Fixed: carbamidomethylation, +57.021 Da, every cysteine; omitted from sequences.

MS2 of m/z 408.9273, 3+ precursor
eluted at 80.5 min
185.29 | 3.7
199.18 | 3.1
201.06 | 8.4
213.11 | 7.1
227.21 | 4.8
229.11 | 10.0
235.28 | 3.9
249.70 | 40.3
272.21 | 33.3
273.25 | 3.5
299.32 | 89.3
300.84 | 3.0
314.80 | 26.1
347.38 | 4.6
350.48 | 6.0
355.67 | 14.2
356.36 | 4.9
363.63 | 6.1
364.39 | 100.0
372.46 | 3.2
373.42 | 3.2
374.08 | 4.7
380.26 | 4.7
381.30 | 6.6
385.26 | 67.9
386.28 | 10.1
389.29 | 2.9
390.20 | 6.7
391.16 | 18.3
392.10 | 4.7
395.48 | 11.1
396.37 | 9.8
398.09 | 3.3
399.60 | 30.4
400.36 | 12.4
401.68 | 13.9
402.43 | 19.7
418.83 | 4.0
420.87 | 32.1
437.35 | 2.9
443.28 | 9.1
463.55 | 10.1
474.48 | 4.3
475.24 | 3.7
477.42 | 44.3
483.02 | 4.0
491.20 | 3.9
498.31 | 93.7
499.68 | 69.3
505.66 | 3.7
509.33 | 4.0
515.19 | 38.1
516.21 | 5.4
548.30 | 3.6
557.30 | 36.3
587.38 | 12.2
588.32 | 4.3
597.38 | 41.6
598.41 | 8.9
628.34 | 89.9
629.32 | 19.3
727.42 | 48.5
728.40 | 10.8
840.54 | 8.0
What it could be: {"KGDTLIVILPR": "near certain"}
Chemical formula: C56H101N15O15; Calculated monoisotopic mass: 1223.7602 Da; Precursor mass error: -0.1 ppm; Matched intensity: 63%; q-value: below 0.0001; Neutral mass: 1223.760 Da; Residues whose order the peaks leave open: K1-L5, P10-R11
What each peak is: 272.21 -> y2, 385.26 -> y3, 498.31 -> y4, 597.38 -> y5, 299.32 -> y5^2+, 515.19 -> b5, 628.34 -> b6, 314.80 -> b6^2+, 727.42 -> b7, 364.39 -> b7^2+, 840.54 -> b8, 420.87 -> b8^2+, 477.42 -> b9^2+, 386.28 -> y3 isotope, 516.21 -> b5 isotope, 598.41 -> y5 isotope, 629.32 -> b6 isotope, 728.40 -> b7 isotope

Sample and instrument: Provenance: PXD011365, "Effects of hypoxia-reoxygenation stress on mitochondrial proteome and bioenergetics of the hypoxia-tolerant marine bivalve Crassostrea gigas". Sample origin: Magallana gigas. Experimental condition: material: gill mitochondria; extract: phosphoprotein-enriched mitochondrial proteins. Protease used: trypsin. Fragmentation = CID. Fragment m/z values are accurate only to about 0.5.